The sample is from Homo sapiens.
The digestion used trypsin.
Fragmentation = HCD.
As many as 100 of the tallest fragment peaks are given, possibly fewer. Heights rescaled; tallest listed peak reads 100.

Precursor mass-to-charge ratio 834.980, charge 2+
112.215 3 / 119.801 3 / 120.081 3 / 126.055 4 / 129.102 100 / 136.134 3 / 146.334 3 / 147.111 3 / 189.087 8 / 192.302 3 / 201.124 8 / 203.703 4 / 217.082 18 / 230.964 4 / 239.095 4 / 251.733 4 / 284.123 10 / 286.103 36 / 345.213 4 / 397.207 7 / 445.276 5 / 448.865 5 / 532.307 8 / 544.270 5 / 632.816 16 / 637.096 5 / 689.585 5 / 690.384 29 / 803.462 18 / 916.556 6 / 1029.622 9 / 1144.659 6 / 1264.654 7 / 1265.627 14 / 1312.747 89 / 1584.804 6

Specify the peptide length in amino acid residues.
16 amino acid residues.

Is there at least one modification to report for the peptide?
Yes, this peptide carries deamidation on N6.

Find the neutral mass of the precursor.
The m/z less the proton mass (1.00728), all multiplied by 2, is 1667.945 Da.

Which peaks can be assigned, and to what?
147.111 = y_1 +K, 445.276 = y_4 +GQL, 532.307 = y_5 +S, 690.384 = y_7 +SA, 803.462 = y_8 +I, 916.556 = y_9 +L, 1029.622 = y_10 +L, 1144.659 = y_11 +N(+0.98), 1312.747 = y_13 +PA, 129.102 = y_1-18, 1264.654 = b_13-17, 201.124 = a_2, 284.123 = int. PAN(+0.98), 397.207 = int. PAN(+0.98)L

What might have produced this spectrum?
1. DLKPAN(+0.98)LLISASGQLK, firm, 99%

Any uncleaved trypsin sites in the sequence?
The peptide contains none.

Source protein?
Cyclin-dependent kinase 20 (CDK20, Q8IZL9), residues 127 to 142.

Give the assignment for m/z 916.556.
Ion y_9 is the peak at m/z 916.556: the last 9 residues (LISASGQLK), charge 1+.

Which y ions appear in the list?
y1, y4, y5, y7, y8, y9, y10, y11 and y13.